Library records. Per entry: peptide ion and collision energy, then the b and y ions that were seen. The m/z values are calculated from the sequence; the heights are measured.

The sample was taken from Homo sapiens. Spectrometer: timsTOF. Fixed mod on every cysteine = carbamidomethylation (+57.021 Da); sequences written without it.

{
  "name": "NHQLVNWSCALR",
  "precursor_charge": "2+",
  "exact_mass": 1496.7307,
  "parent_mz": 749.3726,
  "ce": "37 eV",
  "x": [493.252, 592.320, 892.442, 1005.493, 1118.578, 1246.636],
  "intensity": [26, 65, 10, 100, 29, 38],
  "annotation": ["b4", "b5", "b7", "y8", "y9", "y10"]
}

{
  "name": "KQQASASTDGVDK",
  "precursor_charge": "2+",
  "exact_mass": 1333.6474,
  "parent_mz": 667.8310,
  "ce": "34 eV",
  "x": [257.161, 385.219, 418.230, 543.289, 634.304, 792.373, 1078.501],
  "intensity": [93, 31, 100, 33, 6, 7, 44],
  "annotation": ["b2", "b3", "y4", "b5", "y6", "y8", "y11"]
}

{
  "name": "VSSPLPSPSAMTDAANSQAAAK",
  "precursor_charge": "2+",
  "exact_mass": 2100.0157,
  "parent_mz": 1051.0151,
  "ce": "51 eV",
  "x": [371.193, 484.277, 581.329, 668.361, 689.358, 760.395, 831.432, 946.459, 1054.524, 1336.616, 1433.669, 1617.754],
  "intensity": [40, 11, 81, 43, 51, 57, 71, 73, 26, 24, 100, 52],
  "annotation": ["b4", "b5", "b6", "b7", "y7", "y8", "y9", "y10", "b11", "y14", "y15", "y17"]
}

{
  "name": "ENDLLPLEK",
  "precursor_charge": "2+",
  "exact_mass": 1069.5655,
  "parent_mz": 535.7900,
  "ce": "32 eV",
  "x": [244.093, 276.155, 472.204, 486.292, 682.341, 795.425, 827.487, 924.467],
  "intensity": [75, 100, 22, 50, 17, 65, 33, 24],
  "annotation": ["b2", "y2", "b4", "y4", "b6", "b7", "y7", "b8"]
}

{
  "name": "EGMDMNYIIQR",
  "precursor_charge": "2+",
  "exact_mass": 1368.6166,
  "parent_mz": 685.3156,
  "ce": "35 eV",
  "x": [416.262, 433.139, 529.346, 692.409, 806.452, 937.492, 1052.519, 1240.581],
  "intensity": [90, 100, 51, 83, 69, 26, 15, 100],
  "annotation": ["y3", "b4", "y4", "y5", "y6", "y7", "y8", "y10"]
}

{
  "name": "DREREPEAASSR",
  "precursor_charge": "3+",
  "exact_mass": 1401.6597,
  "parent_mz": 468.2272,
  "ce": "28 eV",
  "x": [343.664, 349.183, 420.220, 491.257, 501.752, 527.749, 557.279, 614.781, 620.300, 717.353, 783.374, 846.395],
  "intensity": [56, 32, 63, 39, 56, 58, 72, 45, 100, 29, 32, 6],
  "annotation": ["b5++", "y3", "y4", "y5", "y9++", "b9++", "b4", "b11++", "y6", "y7", "b6", "y8"]
}